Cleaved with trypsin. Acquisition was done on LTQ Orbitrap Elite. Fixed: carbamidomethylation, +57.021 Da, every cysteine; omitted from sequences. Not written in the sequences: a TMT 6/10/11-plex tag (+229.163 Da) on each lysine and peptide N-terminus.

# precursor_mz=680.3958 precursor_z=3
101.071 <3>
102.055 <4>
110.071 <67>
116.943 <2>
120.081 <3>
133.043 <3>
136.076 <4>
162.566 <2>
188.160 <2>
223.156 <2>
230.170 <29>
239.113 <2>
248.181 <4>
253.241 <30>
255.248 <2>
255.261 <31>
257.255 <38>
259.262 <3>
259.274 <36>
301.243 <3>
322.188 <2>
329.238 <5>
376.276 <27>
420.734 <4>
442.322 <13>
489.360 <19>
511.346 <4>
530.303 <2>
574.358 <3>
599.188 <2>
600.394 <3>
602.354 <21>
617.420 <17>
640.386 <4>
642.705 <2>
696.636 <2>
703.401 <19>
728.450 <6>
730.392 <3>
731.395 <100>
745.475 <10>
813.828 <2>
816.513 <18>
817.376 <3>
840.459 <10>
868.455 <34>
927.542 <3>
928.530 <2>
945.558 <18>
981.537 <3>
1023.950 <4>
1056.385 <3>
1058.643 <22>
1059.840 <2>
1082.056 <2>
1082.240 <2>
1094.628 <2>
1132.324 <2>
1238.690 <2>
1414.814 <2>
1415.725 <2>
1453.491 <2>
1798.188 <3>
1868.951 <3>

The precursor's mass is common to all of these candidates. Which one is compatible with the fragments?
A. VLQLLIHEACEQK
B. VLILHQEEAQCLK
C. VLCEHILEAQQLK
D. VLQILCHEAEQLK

Answer C: VLCEHILEAQQLK.

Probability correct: 0.99
Annotated peaks: y1 376.276, y2 489.360, y3 617.420, y4 745.475, y5 816.513, y6 945.558, y7 1058.643, b1 329.238, b2 442.322, b3 602.354, b4 731.395, b5 868.455, b6 981.537, b7 1094.628, y3-NH3 600.394, y4-NH3 728.450, y6-H2O 927.542, y6-NH3 928.530, a1 301.243, a3 574.358, a4 703.401, a5 840.459, imm(Q) 101.071, imm(E) 102.055, imm(H) 110.071, imm(C(cam)) 133.043, cleaved tag 230.170